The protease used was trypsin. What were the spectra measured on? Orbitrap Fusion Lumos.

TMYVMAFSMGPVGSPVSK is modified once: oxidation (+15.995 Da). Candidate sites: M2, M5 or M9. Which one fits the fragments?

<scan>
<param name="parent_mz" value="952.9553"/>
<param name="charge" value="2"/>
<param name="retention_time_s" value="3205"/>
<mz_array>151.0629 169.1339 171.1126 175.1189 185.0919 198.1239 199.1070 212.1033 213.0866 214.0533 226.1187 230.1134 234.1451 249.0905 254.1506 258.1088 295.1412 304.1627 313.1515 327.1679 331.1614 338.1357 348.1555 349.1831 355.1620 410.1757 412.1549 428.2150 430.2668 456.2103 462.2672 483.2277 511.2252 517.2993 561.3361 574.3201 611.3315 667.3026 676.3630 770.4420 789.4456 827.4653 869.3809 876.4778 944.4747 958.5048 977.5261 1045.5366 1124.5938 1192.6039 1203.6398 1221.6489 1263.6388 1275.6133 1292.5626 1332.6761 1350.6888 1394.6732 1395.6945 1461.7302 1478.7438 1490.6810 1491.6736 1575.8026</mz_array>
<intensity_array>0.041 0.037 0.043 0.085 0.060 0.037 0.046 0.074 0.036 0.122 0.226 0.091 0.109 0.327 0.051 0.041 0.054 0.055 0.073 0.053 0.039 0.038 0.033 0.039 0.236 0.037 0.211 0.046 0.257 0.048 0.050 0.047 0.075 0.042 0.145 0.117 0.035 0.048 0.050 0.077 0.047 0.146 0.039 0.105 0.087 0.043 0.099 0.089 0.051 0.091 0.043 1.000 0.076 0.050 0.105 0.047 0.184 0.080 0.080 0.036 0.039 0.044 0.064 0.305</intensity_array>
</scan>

M2 accounts for b2 at 249.0905, b3 at 412.1549 and y14 at 1394.6732, which M5 cannot do. Ion evidence (b2 at 249.0905, b3 at 412.1549 and y12 at 1192.6039) fits M2, not M9. Localized to M2: TM[Oxidation]YVMAFSMGPVGSPVSK.

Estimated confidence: 99%
Labelled peaks: b2 at 249.0905; y4 at 430.2668; b3 at 412.1549; y9 at 827.4653; y6 at 574.3201; y2 at 234.1451; y12 at 1192.6039; y11 at 1045.5366; y14 at 1394.6732; y8 at 770.4420; y13 at 1263.6388; b4 at 511.2252; b2-CH4SO at 185.0919; GPV internal at 254.1506; a4 at 483.2277; y10 at 958.5048; y5 at 517.2993; M[Oxidation]YV internal at 410.1757; b3-CH4SO at 348.1555